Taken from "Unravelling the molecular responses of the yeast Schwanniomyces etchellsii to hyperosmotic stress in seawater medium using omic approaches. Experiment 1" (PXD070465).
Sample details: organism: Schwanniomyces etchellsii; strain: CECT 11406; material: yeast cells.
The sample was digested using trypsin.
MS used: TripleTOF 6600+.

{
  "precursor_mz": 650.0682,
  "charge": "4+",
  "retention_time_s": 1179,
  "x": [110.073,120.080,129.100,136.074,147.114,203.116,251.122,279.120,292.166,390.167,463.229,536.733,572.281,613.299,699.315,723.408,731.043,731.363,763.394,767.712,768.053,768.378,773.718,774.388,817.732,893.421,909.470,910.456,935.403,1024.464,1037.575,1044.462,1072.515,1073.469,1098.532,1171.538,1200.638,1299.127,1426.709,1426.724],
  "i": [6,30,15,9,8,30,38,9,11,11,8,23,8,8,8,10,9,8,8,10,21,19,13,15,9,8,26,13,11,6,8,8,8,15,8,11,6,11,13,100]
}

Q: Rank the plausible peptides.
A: FMQYHIDHVPEYKGETYQLAK [99%]

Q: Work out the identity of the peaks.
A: H immonium = 110.07, F immonium = 120.08, Y immonium = 136.07, y1 = 147.11, a2 = 251.12, b2 = 279.12, internal-YK = 292.17, internal-PEY = 390.17, internal-HVPE = 463.23, b8++ = 536.73, y20++++ = 613.30, b11++ = 699.32, y6 = 723.41, y18+++ = 731.04, y13++ = 763.39, y19+++ = 773.72, b20+++ = 817.73, y8 = 909.47, b7 = 935.40, y9 = 1037.58, b9 = 1171.54, y10 = 1200.64, p++ = 1299.13, y12 = 1426.72